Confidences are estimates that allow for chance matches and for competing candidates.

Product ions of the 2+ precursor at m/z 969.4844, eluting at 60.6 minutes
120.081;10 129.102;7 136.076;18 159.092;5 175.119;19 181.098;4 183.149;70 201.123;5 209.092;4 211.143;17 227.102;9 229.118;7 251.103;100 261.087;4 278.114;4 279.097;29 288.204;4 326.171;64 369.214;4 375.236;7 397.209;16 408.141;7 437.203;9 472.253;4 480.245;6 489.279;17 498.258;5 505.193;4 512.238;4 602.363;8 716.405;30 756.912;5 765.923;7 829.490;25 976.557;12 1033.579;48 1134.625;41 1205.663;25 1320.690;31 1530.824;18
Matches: {"DYEPIDATGFININSLR": 0.99}
Modified residues: none | Matched intensity: 94% | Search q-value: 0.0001 | From protein: Argininosuccinate synthase (Ass1, P16460) | Position in protein: 382-398 | Precursor neutral mass: 1936.954 Da | Cleavage: one end was not made by the enzyme | Residues the ladder does not order: D1-Y2
Peaks accounted for:
175.12 → y1
288.20 → y2
375.24 → y3
489.28 → y4
602.36 → y5
716.41 → y6
829.49 → y7
976.56 → y8
1033.58 → y9
1134.63 → y10
1205.66 → y11
1320.69 → y12
1530.82 → y14
765.92 → y14(2+)
279.10 → b2
408.14 → b3
505.19 → b4
472.25 → y4-NH3
756.91 → y14-H2O(2+)
261.09 → b2-H2O
251.10 → a2
183.15 → PI-CO internal
201.12 → SL internal
209.09 → EP-H2O internal
211.14 → PI internal
227.10 → EP internal
229.12 → ID internal
326.17 → PID internal
397.21 → PIDA internal
498.26 → PIDAT internal
120.08 → immonium F
136.08 → immonium Y

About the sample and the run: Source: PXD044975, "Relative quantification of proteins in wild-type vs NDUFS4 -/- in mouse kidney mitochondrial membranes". Sampled organism(s): Mus musculus. Sample conditions: material: kidney mitochondrial membranes; genotype: Ndufs4 knockout (-/-); health: Leigh syndrome model; time: age 4-5 weeks. Protease used: trypsin. The instrument was Q Exactive HF, and the fragmentation method was HCD.